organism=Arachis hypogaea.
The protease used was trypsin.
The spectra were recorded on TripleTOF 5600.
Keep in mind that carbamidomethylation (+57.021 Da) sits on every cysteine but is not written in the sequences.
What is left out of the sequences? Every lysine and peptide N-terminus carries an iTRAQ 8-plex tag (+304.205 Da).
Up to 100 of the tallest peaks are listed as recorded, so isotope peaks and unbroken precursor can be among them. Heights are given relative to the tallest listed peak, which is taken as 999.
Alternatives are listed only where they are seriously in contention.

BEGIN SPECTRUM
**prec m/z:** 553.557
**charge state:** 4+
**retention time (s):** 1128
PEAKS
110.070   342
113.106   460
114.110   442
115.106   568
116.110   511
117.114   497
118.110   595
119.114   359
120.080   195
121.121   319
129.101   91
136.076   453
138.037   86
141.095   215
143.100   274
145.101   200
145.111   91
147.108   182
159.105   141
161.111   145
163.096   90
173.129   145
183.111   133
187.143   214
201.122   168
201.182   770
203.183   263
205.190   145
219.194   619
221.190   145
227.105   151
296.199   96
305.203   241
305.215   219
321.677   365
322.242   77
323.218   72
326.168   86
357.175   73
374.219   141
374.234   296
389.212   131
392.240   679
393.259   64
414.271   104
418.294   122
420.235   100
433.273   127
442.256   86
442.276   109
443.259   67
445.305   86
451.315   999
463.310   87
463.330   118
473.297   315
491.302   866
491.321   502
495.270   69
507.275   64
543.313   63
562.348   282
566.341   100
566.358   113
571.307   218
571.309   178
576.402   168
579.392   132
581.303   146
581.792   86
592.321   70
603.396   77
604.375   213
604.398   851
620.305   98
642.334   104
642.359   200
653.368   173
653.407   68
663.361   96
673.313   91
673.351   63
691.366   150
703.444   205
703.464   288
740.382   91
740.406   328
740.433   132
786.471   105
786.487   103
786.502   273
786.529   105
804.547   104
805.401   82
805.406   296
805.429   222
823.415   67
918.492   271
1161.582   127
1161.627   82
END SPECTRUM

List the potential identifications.
HEAYLAGDIGTSLQK
Match probability: 0.99
Next best: none

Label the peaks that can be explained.
H immonium = 110.070, tag reporter = 113.106, tag reporter = 114.110, tag reporter = 115.106, tag reporter = 116.110, tag reporter = 117.114, tag reporter = 118.110, tag reporter = 119.114, tag reporter = 121.121, Y immonium = 136.076, b3²⁺ = 321.677, internal LAGD = 357.175, a1 = 414.271, b1 = 442.276, y1 = 451.315, b6²⁺ = 495.270, a2 = 543.313, y2-NH3 = 562.348, b2 = 571.309, b8²⁺ = 581.303, b3 = 642.359, b4 = 805.406, b5 = 918.492, b8 = 1161.582

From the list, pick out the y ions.
y1.

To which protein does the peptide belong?
protein-serine/threonine phosphatase (Ahy_A09g046720, A0A445BQQ2), residues 94 to 108; the same sequence is also encoded elsewhere (other genes: 1).

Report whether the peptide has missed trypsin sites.
None present.

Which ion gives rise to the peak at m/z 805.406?
The ion b4 accounts for m/z 805.406: the first 4 residues (HEAY), charge 1+.